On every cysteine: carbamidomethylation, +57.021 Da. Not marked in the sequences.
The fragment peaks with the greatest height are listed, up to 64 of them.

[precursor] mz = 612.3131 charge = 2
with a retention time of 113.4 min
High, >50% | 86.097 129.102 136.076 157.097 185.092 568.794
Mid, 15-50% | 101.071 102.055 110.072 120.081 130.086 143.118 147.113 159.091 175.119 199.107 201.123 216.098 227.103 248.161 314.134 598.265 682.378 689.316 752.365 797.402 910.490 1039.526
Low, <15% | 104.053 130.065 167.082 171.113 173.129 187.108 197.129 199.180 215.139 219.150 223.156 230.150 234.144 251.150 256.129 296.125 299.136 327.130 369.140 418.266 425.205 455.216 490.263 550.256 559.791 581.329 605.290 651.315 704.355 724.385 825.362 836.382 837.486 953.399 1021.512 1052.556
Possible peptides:
  SPELDTYGITK, 99%
Mods: none | Precursor mass error: +2.9 ppm | Bonds covered: 9 of 10 | Protein: Homeobox protein cut-like 1 (CUX1, P39880) | Protein positions: 1123-1133 | Organism: Homo sapiens | Observed mass: 1222.612 Da
Interpreted peaks: 86.097 is imm L/I | 102.055 is imm E | 129.102 is y1-H2O | 130.086 is y1-NH3 | 136.076 is imm Y | 143.118 is internal GI-CO | 147.113 is y1 | 157.097 is a2 | 167.082 is b2-H2O | 171.113 is internal GI | 185.092 is b2 | 197.129 is internal IT-H2O | 199.107 is internal PE-CO | 215.139 is internal IT | 227.103 is internal PE | 230.150 is y2-H2O | 248.161 is y2 | 296.125 is b3-H2O | 314.134 is b3 | 418.266 is y4 | 455.216 is internal PELD | 559.791 is y10-H2O 2+ | 568.794 is y10 2+ | 581.329 is y5 | 682.378 is y6 | 797.402 is y7 | 910.490 is y8 | 1021.512 is y9-H2O | 1039.526 is y9

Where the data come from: The sample was prepared from Homo sapiens. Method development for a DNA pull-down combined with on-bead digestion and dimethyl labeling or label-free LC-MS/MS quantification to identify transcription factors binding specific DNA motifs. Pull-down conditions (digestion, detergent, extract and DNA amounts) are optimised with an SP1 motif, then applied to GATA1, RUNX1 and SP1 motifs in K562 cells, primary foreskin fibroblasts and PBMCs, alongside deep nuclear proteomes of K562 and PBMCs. Conditions of this sample: material: peripheral blood mononuclear cell nuclear extract; treatment: none (nuclear proteome); extract: nuclear extract, FASP digest; method: label-free, SAX fractionation; fraction: SAX pH 8. How were the ions fragmented? By HCD.